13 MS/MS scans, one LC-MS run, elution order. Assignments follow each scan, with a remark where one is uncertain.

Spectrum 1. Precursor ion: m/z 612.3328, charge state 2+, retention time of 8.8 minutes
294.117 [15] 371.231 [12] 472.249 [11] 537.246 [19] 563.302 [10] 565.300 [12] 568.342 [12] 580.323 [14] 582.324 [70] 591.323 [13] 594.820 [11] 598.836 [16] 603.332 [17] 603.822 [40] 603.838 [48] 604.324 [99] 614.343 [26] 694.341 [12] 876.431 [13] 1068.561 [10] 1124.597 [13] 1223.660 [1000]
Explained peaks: 1223.660 (precursor), 582.324 (y4), 603.822 (precursor-NH3²⁺), 603.332 (precursor-H2O²⁺), 876.431 (b9-NH3), 1124.597 (y10), 694.341 (y5-NH3), 565.300 (y4-NH3)
Top hit: VAAASIEHNRR - 60%

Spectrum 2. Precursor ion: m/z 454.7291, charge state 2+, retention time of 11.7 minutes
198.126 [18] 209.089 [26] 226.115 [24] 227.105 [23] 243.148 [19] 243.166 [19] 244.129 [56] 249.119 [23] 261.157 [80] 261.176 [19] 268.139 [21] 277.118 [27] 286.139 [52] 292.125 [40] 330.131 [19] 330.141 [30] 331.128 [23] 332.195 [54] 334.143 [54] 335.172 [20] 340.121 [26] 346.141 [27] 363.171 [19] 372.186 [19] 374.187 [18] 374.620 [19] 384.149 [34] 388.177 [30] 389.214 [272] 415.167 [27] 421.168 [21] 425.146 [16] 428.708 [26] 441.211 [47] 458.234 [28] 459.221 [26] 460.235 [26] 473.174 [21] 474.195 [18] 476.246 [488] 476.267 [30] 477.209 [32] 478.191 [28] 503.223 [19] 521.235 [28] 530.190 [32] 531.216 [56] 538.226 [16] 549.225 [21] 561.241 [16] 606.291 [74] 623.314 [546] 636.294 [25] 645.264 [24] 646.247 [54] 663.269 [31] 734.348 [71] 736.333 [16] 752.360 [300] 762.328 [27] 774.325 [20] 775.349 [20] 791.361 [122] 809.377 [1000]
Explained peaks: no assignments
Top hit: none found

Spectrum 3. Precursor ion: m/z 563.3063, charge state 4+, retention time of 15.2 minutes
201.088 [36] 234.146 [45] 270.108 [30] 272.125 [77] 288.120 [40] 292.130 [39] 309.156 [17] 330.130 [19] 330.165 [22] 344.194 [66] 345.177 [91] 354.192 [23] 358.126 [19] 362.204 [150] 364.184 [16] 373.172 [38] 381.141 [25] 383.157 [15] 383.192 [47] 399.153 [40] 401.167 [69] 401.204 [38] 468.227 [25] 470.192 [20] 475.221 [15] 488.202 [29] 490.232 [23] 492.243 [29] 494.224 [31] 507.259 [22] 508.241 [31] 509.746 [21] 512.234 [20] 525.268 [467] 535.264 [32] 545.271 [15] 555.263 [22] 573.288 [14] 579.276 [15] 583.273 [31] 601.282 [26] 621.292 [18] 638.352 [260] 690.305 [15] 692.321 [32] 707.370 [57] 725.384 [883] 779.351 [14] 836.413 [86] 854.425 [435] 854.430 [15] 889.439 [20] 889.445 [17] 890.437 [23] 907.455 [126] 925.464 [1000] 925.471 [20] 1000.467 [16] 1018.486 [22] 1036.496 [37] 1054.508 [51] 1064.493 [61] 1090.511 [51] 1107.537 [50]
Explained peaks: no assignments
Top hit: unassigned
Several fragments fit a peptide of similar m/z: AEAESLYQSK/2 at m/z 563.27, with 201.088 (b2), 234.146 (y2), 272.125 (b3), 362.204 (y3), 401.167 (b4), 488.202 (b5), 525.268 (y4), 601.282 (b6), 638.352 (y5), 725.384 (y6), 854.425 (y7), 925.464 (y8), 1054.508 (y9)

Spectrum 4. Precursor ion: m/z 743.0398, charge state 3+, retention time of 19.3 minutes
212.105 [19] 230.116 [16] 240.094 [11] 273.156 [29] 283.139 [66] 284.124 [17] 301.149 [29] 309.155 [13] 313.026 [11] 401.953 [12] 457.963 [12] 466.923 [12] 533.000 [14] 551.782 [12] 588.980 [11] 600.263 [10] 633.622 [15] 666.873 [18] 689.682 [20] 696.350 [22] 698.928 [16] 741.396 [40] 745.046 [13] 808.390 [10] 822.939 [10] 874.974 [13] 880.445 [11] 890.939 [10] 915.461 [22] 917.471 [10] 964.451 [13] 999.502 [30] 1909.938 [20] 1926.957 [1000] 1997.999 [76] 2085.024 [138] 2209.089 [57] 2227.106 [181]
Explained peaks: no assignments
Top hit: no confident match

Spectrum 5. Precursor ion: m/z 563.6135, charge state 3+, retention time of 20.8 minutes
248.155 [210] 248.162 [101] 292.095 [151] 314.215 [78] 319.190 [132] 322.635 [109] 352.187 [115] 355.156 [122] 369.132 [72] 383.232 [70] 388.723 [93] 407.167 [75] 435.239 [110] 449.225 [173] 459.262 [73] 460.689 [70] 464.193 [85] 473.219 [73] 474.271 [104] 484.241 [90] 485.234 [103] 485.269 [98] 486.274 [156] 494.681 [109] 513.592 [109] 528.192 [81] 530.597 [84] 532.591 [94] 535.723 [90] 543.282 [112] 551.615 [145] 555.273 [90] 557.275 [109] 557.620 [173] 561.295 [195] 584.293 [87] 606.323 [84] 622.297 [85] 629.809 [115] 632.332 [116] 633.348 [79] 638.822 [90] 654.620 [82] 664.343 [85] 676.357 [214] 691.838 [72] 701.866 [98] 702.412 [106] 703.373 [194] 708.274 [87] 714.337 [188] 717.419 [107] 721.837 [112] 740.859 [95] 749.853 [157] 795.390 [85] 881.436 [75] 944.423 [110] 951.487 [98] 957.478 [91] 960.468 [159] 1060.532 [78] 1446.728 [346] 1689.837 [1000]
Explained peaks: no assignments
Top hit: no confident match
Several fragments fit a peptide of similar m/z: QLSGDKVGEAAASGELR/3 at m/z 563.29, with 474.271 (y4), 561.295 (y5), 632.332 (y6), 703.373 (y7), 960.468 (y10), 1446.728 (y15)

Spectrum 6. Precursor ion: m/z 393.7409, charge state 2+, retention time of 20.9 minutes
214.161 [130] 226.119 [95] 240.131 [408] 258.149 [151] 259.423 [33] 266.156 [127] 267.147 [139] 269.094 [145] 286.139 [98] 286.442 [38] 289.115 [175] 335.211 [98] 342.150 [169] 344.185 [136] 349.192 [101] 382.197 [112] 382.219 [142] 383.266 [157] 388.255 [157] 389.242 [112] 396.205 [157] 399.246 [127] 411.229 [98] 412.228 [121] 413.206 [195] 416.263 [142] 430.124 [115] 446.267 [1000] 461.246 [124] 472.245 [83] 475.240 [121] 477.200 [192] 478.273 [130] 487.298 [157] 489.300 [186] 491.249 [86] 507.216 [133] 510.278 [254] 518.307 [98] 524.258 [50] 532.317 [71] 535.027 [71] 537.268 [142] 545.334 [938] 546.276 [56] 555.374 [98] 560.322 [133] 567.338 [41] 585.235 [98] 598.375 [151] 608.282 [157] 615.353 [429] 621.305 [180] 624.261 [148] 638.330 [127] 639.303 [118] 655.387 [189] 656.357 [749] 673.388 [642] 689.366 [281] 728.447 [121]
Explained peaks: 446.267 (y4), 545.334 (y5), 656.357 (y6-NH3), 673.388 (y6), 655.387 (y6-H2O), 258.149 (y2-H2O), 389.242 (y3)
Top hit: LQVGLEK - 75%

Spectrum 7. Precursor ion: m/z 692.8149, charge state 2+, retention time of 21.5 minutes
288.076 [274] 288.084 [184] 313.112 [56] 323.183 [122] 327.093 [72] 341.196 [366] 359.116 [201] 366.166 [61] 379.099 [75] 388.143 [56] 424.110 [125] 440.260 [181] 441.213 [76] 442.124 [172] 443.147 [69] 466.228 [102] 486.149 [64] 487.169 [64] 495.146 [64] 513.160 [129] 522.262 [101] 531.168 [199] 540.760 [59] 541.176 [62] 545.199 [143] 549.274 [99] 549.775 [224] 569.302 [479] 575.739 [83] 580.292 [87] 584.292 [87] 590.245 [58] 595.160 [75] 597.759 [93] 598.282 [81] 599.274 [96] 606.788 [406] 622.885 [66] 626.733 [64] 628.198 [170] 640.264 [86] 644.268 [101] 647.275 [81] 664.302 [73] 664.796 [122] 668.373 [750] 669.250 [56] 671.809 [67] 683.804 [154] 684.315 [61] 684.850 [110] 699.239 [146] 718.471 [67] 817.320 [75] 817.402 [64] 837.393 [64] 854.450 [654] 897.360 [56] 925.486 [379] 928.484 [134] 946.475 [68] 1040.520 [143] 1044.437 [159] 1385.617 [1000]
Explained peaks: no assignments
Top hit: no peptide assigned

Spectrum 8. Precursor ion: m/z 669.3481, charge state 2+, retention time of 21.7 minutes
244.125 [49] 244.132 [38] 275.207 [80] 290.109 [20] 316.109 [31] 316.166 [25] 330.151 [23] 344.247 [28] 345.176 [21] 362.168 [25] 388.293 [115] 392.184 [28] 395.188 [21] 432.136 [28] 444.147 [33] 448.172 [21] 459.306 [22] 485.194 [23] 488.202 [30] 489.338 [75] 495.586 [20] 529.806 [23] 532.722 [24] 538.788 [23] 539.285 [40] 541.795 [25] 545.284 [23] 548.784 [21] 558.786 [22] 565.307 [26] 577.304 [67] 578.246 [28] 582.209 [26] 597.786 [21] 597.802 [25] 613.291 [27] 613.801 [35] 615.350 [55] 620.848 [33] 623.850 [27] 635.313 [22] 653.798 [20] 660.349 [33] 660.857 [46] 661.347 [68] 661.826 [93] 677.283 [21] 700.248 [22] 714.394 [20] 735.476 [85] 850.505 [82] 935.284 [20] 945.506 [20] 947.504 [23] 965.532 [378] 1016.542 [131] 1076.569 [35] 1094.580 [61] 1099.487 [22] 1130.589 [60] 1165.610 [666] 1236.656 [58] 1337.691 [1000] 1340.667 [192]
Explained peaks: no assignments
Top hit: no reliable match

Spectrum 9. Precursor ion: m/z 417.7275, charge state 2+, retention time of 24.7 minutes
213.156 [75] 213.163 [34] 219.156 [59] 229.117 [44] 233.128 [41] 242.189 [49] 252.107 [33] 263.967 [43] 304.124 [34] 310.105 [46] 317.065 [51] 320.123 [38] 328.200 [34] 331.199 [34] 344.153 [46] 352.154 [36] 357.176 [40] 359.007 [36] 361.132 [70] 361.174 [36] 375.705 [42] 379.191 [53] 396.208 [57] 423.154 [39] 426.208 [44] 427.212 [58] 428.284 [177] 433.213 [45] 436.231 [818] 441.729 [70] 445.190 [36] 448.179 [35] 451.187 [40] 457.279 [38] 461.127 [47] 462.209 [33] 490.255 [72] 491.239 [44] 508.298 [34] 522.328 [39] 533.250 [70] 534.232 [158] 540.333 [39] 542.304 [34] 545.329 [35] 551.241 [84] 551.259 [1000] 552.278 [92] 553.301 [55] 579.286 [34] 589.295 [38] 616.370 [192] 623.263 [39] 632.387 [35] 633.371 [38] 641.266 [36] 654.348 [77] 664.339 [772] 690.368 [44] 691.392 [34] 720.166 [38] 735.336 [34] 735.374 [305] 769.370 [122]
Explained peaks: no assignments
Top hit: not identified

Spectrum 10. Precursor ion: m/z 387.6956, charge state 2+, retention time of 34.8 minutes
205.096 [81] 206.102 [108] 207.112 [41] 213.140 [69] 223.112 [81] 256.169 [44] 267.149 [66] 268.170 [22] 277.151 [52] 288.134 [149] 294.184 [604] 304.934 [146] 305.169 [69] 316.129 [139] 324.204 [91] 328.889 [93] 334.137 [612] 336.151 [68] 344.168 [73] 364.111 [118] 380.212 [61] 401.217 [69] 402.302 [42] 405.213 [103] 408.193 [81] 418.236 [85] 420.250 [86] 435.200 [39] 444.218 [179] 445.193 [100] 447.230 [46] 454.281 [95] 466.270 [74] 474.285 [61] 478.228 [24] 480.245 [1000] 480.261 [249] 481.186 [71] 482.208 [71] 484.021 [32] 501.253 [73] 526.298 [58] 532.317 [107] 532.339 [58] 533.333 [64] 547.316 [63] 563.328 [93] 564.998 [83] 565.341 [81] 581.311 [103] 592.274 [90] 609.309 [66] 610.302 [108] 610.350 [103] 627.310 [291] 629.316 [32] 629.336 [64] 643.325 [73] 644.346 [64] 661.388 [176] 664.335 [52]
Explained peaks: no assignments
Top hit: unassigned

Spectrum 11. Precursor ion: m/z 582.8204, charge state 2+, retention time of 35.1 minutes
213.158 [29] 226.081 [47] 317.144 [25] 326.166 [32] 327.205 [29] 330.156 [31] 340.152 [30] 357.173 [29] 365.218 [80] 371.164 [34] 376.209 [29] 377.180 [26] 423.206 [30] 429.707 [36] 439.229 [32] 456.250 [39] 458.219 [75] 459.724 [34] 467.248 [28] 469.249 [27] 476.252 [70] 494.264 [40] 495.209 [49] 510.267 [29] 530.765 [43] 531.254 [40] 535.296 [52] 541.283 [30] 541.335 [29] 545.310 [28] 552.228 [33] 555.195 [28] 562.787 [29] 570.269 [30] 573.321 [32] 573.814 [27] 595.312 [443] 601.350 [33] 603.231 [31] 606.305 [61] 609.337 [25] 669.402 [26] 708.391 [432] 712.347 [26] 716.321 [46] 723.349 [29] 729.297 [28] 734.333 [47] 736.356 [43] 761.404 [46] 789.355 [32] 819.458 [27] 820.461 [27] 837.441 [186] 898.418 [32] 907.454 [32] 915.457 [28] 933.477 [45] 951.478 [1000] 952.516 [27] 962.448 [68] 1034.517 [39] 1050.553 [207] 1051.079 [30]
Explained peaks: no assignments
Top hit: unidentified

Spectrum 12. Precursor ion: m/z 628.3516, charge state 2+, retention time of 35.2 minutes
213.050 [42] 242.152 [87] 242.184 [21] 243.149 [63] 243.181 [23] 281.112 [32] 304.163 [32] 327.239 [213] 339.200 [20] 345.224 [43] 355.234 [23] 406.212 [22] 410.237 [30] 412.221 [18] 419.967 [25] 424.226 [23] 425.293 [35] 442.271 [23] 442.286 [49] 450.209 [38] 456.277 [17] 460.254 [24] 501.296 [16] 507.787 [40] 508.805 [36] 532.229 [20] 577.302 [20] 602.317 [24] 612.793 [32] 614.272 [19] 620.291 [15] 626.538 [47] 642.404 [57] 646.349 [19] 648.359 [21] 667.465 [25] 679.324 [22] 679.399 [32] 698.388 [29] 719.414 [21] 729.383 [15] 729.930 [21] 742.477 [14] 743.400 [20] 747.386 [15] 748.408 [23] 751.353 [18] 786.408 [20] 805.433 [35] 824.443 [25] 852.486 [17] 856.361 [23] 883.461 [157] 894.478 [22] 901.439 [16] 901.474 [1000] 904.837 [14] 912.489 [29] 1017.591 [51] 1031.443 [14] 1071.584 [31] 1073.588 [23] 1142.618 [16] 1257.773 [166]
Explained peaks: no assignments
Top hit: no confident match

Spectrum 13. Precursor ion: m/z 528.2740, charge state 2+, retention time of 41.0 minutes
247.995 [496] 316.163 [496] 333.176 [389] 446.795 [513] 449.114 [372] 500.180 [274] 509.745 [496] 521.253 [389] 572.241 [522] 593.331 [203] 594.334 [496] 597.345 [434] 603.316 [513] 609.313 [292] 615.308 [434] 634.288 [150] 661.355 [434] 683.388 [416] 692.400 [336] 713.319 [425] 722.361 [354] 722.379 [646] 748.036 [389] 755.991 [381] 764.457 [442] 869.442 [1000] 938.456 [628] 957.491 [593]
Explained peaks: no assignments
Top hit: none found

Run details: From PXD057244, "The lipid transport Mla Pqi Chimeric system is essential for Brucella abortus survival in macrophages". The sample under study is from Brucella abortus. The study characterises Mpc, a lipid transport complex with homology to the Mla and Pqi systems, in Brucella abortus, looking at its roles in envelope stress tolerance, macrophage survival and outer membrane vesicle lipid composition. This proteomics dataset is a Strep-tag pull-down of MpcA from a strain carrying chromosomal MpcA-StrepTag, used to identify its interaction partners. Sample conditions: material: cell lysate; extract: Strep-tag affinity pull-down of MpcA (MagStrep XT beads). The protease used was trypsin. Note that the instrument was timsTOF Pro.